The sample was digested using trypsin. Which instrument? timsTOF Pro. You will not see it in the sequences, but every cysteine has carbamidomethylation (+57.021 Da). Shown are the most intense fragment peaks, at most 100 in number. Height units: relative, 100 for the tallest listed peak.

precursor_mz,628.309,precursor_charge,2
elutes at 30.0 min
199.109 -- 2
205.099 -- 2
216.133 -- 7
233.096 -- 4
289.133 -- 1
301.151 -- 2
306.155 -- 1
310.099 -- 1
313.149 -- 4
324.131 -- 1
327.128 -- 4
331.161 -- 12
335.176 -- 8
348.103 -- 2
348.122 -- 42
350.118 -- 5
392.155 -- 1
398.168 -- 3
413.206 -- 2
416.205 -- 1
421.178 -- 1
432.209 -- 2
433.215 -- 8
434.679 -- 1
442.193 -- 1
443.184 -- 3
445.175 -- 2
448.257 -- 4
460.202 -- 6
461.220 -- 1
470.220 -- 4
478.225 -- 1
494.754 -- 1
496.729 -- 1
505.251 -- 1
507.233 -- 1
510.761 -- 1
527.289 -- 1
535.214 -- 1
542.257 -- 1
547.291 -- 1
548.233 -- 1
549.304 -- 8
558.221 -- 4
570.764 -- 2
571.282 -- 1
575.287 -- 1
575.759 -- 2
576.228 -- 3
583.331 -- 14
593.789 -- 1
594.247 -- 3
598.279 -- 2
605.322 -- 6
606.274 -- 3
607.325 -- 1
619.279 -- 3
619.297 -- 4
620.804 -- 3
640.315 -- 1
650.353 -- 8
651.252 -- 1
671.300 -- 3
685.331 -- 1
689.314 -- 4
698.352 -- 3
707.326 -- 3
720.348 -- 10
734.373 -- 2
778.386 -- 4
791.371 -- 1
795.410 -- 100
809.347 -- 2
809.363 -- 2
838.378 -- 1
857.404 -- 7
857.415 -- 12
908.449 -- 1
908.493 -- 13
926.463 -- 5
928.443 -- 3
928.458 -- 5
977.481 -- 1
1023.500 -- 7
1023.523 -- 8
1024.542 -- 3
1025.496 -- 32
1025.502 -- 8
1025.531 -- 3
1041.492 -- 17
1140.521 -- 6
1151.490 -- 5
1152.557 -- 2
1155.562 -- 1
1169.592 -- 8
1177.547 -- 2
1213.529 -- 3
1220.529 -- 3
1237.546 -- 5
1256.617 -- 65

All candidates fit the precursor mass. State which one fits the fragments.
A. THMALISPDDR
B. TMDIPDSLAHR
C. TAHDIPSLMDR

It is B, TMDIPDSLAHR. b and y ions with a match: 0 for A, 7 for B and 2 for C.

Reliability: 99%
Identified fragments:
mz,ion
205.099,a2
233.096,b2
348.122,b3
413.206,internal IPDS
583.331,y5
619.297,prec-H2O^2
698.352,y6
778.386,y7-NH3
795.410,y7
908.493,y8
1023.523,y9
Probably mixed in: SKDEFTTLMGK (2+), giving b2 216.133, b3 331.161, y3 335.176, y4 448.257, b4 460.202, y5 549.304, y6 650.353, b7 809.363, y8 926.463, y9 1041.492, y10 1169.592